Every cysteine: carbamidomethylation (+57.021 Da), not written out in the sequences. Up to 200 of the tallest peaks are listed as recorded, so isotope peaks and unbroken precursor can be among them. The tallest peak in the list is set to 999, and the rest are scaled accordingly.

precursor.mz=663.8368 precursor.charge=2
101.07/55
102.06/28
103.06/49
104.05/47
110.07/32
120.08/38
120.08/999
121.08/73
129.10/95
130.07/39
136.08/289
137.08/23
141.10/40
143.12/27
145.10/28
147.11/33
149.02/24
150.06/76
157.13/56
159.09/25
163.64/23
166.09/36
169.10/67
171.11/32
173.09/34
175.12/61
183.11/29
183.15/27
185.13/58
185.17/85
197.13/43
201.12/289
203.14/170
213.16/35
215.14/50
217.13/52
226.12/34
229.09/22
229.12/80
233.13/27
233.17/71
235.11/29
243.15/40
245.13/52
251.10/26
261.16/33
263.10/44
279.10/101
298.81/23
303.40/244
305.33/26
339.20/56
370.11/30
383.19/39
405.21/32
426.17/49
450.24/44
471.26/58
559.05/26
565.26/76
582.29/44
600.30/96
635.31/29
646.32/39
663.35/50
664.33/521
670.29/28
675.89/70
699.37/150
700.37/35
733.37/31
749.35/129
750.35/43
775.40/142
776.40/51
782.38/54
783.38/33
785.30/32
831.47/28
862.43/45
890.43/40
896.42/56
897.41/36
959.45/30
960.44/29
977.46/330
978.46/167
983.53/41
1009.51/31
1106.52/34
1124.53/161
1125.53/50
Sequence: DLNKEVYDFLA [0.99]
Modifications: none
Chemical formula: C61H91N13O20
Theoretical neutral mass: 1325.6503 Da
Mass error: +6.6 ppm
Backbone bonds with an ion: 7 of 10
Protein's organism: Drosophila melanogaster
Residues whose order the peaks leave open: D1-L2, N3-K4, L10-A11
Peak identities: 203.14 = y2, 229.12 = b2, 471.26 = b4, 600.30 = b5, 699.37 = b6, 862.43 = b7, 977.46 = b8, 1124.53 = b9, 185.13 = y2-H2O, 582.29 = b5-H2O, 959.45 = b8-H2O, 1106.52 = b9-H2O, 201.12 = a2, 233.17 = internal-FL-CO, 235.11 = internal-DF-CO, 243.15 = internal-NK, 251.10 = internal-YD-CO, 261.16 = internal-FL, 263.10 = internal-DF, 279.10 = internal-YD, 426.17 = internal-YDF, 102.06 = immonium E, 120.08 = immonium F, 136.08 = immonium Y, 121.08 = immonium F iso1, 137.08 = immonium Y iso1, 700.37 = b6 iso1, 978.46 = b8 iso1, 1125.53 = b9 iso1

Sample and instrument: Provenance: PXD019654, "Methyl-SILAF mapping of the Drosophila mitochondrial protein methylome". Taxonomy: Drosophila melanogaster. The enzyme used for digestion was trypsin. MS2 fragmentation method: HCD.